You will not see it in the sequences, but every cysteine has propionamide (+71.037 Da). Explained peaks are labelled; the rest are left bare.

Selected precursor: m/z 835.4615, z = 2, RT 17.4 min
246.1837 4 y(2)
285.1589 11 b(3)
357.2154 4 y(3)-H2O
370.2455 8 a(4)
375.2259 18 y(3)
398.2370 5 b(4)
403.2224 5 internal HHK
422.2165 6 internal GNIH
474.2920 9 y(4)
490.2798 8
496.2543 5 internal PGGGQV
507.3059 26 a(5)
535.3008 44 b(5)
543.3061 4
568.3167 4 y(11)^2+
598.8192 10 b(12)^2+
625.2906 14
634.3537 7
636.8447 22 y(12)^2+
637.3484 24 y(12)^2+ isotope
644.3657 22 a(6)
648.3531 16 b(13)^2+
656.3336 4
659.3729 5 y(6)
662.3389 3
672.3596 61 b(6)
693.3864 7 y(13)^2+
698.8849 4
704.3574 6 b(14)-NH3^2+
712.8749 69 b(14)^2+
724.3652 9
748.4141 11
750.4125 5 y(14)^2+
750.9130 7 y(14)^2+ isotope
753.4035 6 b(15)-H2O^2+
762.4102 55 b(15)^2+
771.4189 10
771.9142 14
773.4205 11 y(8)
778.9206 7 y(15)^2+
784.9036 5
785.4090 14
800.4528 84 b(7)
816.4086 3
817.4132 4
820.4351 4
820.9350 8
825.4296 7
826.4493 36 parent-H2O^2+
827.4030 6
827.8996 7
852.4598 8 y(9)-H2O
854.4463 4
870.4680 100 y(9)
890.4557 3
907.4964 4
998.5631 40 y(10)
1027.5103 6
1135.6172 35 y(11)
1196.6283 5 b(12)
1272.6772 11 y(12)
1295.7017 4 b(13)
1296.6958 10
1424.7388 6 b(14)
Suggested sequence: LGNIHHKPGGGQVEVK, probability 99%
Chemical formula: C73H120N24O21
Calculated mass: 1668.9060 Da
Error: +1.5 ppm
Share of listed intensity explained: 82%
Bond coverage: 13 of 15
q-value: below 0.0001
Source protein: Microtubule-associated protein tau (MAPT, P10636)
Order not fixed by the main ion series: G11-Q12

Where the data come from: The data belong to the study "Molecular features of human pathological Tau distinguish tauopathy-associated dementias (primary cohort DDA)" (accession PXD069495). Sample organism: Homo sapiens. Experimental condition: material: cerebral cortex; clinical group: chronic traumatic encephalopathy; extract: sarkosyl-insoluble fraction. Proteolysis was carried out with trypsin. Instrument = timsTOF Pro.